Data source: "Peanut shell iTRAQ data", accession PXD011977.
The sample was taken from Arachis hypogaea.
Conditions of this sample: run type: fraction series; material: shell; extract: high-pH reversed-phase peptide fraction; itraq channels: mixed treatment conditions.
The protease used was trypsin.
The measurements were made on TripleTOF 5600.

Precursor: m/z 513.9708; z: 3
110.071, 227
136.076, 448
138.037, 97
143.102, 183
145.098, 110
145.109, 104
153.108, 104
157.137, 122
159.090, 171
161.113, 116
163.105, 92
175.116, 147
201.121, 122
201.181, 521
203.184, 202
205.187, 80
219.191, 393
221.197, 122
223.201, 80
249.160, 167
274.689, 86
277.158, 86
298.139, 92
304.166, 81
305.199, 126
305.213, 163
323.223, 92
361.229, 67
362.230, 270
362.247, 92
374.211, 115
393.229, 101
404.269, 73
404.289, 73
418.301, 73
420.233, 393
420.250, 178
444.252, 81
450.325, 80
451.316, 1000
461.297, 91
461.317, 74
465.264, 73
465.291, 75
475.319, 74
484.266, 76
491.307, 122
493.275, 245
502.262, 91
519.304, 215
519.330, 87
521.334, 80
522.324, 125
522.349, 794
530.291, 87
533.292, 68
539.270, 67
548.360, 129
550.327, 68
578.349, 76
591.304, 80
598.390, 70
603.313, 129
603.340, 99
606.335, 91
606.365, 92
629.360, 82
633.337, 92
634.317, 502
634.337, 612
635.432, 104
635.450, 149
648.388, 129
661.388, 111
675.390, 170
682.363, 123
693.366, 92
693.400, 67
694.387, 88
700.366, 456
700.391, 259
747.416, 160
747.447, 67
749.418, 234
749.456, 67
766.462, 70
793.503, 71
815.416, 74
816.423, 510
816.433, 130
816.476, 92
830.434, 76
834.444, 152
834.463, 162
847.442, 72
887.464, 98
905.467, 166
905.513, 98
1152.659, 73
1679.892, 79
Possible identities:
#1 (itraq8)-DVDLSALAK(itraq8)	confident, 99%
Molecular formula: C54[13C]14H118N16[15N]2O21
Error: -14.5 ppm
Share of listed intensity explained: 27%
Cleavages seen: 8 of 8
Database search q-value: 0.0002
Protein: Cell division cycle protein 48 (Ahy_B03g068556, A0A445AAD7)
Location: 673-681
Organism: Arachis hypogaea
Peak assignments: 451.316 [y_1] | 522.349 [y_2] | 634.337 [b_3] | 420.233 [b_1] | 519.304 [b_2] | 905.467 [b_6] | 305.213 [whole tag] | 747.416 [b_4] | 834.444 [b_5] | 816.433 [b_5-H2O] | 491.307 [a_2] | 635.432 [y_3] | 887.464 [b_6-H2O] | 606.335 [a_3] | 793.503 [y_5]